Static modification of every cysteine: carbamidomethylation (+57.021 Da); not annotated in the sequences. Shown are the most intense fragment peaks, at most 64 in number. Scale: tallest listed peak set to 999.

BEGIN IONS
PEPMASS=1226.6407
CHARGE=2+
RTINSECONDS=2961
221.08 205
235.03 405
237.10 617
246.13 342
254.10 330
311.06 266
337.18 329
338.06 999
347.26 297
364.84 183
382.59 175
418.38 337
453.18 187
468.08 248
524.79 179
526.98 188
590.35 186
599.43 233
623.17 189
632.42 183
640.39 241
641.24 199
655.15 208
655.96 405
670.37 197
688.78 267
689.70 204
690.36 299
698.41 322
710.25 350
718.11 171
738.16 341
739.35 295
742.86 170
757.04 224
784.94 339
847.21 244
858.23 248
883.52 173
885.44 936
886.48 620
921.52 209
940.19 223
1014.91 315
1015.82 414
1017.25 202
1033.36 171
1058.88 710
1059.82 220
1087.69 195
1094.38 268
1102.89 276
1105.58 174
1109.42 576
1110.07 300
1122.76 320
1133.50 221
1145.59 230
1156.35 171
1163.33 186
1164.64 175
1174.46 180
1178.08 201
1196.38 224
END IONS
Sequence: VHTPHGSFETPVFMPVGTLATVK
Confidence in the match: 0.90
Molecular formula: C113H174N28O31S
Theoretical neutral mass: 2451.2621 Da
Matched intensity: 26%
Bond coverage: 7 of 22
Species: Bacillus subtilis
Measured neutral mass: 2451.267 Da
Order taken from the database: V1-H2, P4-M14, P15-G17, T18-L19, V22-K23
Fragment matches:
b2 237.10
y2 246.13
b3 338.06
y3 347.26
y4 418.38
y6 632.42
b7-H2O 698.41
y9 885.44
y9 M+1 886.48
y11-H2O 1145.59

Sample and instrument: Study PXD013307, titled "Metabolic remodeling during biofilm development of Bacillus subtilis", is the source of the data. In terms of species, the sample is from Bacillus subtilis subsp. subtilis NCIB 3610 = ATCC 6051 = DSM 10. Experimental condition: strain: NCIB 3610; material: pellicle biofilm cells; time: 32 h. Proteins were cut into peptides with trypsin. Fragment ions were generated by HCD. Fragment masses are of low resolution, good to about 0.5 m/z.